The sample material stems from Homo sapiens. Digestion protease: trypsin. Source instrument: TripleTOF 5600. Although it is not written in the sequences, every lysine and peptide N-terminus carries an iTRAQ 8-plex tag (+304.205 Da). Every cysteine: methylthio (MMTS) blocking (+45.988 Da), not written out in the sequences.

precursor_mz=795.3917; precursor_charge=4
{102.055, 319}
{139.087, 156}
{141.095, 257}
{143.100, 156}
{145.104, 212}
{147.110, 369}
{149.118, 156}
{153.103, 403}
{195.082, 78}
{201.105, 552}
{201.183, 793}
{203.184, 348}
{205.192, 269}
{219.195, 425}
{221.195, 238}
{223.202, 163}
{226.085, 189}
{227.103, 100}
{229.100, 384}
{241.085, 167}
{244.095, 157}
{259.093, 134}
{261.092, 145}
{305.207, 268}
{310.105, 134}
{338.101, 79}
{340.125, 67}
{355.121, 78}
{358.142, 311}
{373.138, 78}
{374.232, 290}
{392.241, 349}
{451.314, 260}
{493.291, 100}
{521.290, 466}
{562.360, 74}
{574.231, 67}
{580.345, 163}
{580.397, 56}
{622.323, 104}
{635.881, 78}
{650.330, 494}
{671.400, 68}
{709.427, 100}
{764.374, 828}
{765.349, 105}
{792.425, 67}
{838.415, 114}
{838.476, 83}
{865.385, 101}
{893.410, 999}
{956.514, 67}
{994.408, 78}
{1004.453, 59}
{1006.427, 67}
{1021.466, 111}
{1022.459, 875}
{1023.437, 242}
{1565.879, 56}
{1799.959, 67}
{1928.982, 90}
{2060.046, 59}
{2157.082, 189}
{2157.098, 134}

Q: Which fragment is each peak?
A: 451.314 (y(1)), 635.881 (y(5) 2+), 671.400 (y(6) 2+), 1799.959 (y(10)), 1928.982 (y(11)), 2060.046 (y(12)), 2157.098 (y(13)), 392.241 (b(1)), 521.290 (b(2)), 650.330 (b(3)), 764.374 (b(4)), 893.410 (b(5)), 1022.459 (b(6)), 562.360 (y(2)-H2O), 1565.879 (y(8)-H2O), 1004.453 (b(6)-H2O), 493.291 (a(2)), 622.323 (a(3)), 358.142 (internal EPM), 373.138 (internal EEN), 102.055 (E immonium)

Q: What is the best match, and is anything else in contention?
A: SEENEEPMETDQNAKEEEK, 0.99

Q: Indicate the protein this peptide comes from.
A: Heat shock 70 kDa protein 4 (HSPA4, P34932), residues 503 to 521.

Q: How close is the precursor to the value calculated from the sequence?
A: Computed m/z 795.3920, giving -0.3 ppm error.

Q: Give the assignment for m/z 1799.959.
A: The ion observed at m/z 1799.959 is y(10). It represents the last 10 residues (TDQNAKEEEK), charge 1+.

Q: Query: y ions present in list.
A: y1, y5, y6, y10, y11, y12 and y13.